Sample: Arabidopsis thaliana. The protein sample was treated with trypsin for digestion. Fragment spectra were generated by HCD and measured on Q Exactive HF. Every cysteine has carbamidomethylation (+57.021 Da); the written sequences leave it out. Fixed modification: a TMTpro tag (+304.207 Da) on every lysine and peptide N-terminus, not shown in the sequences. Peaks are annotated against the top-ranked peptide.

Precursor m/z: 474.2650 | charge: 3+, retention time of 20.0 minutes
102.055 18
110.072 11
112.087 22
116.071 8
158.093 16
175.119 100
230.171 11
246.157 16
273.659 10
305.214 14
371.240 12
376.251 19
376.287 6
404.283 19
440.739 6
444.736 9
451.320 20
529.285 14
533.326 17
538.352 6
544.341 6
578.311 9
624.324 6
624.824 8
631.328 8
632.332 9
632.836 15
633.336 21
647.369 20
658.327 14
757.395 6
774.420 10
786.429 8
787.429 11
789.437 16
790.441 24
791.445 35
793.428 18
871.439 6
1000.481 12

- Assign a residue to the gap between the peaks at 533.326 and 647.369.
  Gap of 114.043 observed, consistent with residue mass 114.043 for asparagine (N).

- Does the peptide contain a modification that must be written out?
  Modifications to report: none.

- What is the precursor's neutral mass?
  1419.773 Da, found by subtracting 1.00728 from the m/z and multiplying the difference by 3.

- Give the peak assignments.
  175.119 [y1 +R], 273.659 [y4(2+) +TNR], 774.420 [y6 +VE], 444.736 [y7(2+) +N], 404.283 [b1 +V], 533.326 [b2 +E], 647.369 [b3 +N], 158.093 [y1-NH3], 529.285 [y4-NH3], 658.327 [y5-NH3], 757.395 [y6-NH3], 871.439 [y7-NH3], 1000.481 [y8-NH3], 376.287 [a1], 102.055 [imm E], 112.087 [imm R-NH3], 305.214 [whole tag]

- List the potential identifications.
  VENVETNRR (firm, 99%)

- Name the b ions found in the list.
  b1, b2 and b3.

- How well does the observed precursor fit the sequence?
  Calculated m/z 474.2658 implies an error of -1.6 ppm.